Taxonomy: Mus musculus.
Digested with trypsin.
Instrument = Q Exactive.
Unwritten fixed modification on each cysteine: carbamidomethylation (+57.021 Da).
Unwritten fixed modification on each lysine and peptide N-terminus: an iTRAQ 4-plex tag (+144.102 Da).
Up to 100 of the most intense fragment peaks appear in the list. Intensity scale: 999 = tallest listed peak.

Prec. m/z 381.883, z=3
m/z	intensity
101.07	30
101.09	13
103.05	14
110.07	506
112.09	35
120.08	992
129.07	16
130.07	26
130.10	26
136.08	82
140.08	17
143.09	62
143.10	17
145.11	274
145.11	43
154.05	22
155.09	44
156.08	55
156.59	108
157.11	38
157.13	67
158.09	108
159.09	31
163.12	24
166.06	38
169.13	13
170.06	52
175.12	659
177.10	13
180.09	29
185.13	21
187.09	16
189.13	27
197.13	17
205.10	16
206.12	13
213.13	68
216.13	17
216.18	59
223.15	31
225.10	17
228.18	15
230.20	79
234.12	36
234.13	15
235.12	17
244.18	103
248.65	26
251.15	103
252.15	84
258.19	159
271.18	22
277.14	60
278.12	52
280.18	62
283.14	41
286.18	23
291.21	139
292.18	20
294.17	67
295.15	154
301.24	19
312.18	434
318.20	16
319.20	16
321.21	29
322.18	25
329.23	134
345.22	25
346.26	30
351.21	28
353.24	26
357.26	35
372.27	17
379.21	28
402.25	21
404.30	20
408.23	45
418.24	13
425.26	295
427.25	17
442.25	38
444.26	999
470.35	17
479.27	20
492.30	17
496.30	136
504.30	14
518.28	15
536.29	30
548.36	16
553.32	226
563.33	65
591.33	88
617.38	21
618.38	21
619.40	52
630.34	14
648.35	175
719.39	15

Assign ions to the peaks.
- 175.12: y(1)
- 312.18: y(2)
- 156.59: y(2)++
- 425.26: y(3)
- 213.13: y(3)++
- 496.30: y(4)
- 248.65: y(4)++
- 553.32: y(5)
- 234.13: y(6)+++
- 258.19: b(1)
- 329.23: b(2)
- 444.26: b(3)
- 591.33: b(4)
- 648.35: b(5)
- 719.39: b(6)
- 157.11: y(1)-H2O
- 158.09: y(1)-NH3
- 294.17: y(2)-H2O
- 295.15: y(2)-NH3
- 408.23: y(3)-NH3
- 479.27: y(4)-NH3
- 536.29: y(5)-NH3
- 630.34: b(5)-H2O
- 230.20: a(1)
- 301.24: a(2)
- 563.33: a(4)
- 101.07: int(GA-CO)
- 129.07: int(GA)
- 157.13: int(AL-CO)
- 177.10: int(FG-CO)
- 185.13: int(AL)
- 205.10: int(FG)
- 223.15: int(LH-CO)
- 251.15: int(LH)
- 322.18: int(ALH)
- 379.21: int(GALH)
- 110.07: imm. H
- 112.09: imm. R-NH3
- 120.08: imm. F
- 145.11: cleaved tag

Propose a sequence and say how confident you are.
1) LADFGALHR [0.99]